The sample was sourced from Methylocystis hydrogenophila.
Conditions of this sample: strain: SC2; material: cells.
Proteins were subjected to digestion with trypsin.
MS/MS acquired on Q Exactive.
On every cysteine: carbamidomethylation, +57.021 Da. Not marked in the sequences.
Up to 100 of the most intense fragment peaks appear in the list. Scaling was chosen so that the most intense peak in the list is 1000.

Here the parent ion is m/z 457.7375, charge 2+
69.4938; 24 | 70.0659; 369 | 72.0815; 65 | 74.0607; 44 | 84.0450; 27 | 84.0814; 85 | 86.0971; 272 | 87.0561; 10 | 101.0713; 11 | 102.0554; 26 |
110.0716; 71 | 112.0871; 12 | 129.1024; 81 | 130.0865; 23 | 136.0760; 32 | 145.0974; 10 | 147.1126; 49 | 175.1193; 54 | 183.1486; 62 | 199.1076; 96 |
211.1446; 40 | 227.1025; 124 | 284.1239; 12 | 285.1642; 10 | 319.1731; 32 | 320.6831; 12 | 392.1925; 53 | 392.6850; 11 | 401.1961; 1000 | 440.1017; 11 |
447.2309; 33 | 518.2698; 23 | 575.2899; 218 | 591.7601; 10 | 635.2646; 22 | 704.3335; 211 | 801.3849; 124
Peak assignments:
175.1193  y1 +R
319.1731  y3 +SG
447.2309  y4 +Q
518.2698  y5 +A
575.2899  y6 +G
704.3335  y7 +E
801.3849  y8 +P
401.1961  y8²⁺
211.1446  b2 +IP
392.1925  y8-H2O²⁺
392.6850  y8-NH3²⁺
183.1486  a2
199.1076  int. PE-CO
227.1025  int. PE
284.1239  int. PEG
70.0659  Imm-P
84.0450  Imm-E-H2O
86.0971  Imm-L/I
101.0713  Imm-Q
102.0554  Imm-E
112.0871  Imm-R-NH3
ID: IPEGAQSGR (99%)
Modifications: none | Monoisotopic mass: 913.4617 Da | Error: -1.4 ppm | Intensity explained: 83% | Protein match: Chaperone protein DnaJ (dnaJ, A0ABX6EG23) | Protein positions: 294-302 | Stretches of unproven order: S7-G8